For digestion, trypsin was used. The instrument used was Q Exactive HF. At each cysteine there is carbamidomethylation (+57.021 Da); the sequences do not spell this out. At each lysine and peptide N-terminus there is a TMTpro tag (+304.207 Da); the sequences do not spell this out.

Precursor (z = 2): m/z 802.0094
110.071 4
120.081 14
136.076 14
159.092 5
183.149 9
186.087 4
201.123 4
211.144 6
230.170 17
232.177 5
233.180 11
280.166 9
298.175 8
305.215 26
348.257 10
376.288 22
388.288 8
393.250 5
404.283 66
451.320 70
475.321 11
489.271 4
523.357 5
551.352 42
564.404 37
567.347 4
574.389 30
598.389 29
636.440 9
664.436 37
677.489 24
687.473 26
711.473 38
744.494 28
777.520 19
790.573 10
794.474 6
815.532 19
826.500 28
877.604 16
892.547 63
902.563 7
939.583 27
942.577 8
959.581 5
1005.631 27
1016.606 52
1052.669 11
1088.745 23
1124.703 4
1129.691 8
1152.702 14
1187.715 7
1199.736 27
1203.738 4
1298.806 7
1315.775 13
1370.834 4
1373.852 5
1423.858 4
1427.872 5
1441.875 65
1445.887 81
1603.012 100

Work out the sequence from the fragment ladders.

Precursor m/z 802.0094, charge 2+, neutral mass 1602.004 Da.

The y ions, taken from the C-terminus, build up from water plus a proton (19.018):
y1 451.320: +432.302 = K(+304.21)
y2 598.389: +147.069 = F
y3 711.473: +113.084 = L/I
y4 826.500: +115.027 = D
y5 939.583: +113.083 = L/I
y6 1052.669: +113.086 = L/I
y7 1199.736: +147.067 = F
How far from the last y ion to MH+? 403.28 = V with the terminal +304.21

b fragments, read from the N-terminus, starting with one proton (1.007):
b1 404.283: +403.276 = V with the terminal +304.21
b2 551.352: +147.069 = F
b3 664.436: +113.084 = L/I
b4 777.520: +113.084 = L/I
b5 892.547: +115.027 = D
b6 1005.631: +113.084 = L/I
b7 1152.702: +147.071 = F
Taking water and the last b ion from MH+ leaves 432.30 = K(+304.21)

The spectrum is assigned to VFILDLFK, calculated mass 1602.004 Da. Telling L from I takes more than these masses.

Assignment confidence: 99%
Annotation: 120.081: immonium F | 305.215: whole tag | 376.288: a1 | 404.283: b1 | 451.320: y1 | 489.271: int(FILD) | 523.357: a2 | 551.352: b2 | 598.389: y2 | 636.440: a3 | 664.436: b3 | 711.473: y3 | 777.520: b4 | 826.500: y4 | 892.547: b5 | 939.583: y5 | 1005.631: b6 | 1052.669: y6 | 1124.703: a7 | 1152.702: b7 | 1199.736: y7 | 1603.012: parent
Likely also present: VAVLGASGGIGQPLSLLLK (3+), giving 475.321: b2 | 564.404: y2 | 574.389: b3 | 677.489: y3 | 687.473: b4 | 744.494: b5 | 790.573: y4 | 815.532: b6 | 877.604: y5 | 902.563: b7 | 959.581: b8 | 1016.606: b9 | 1129.691: b10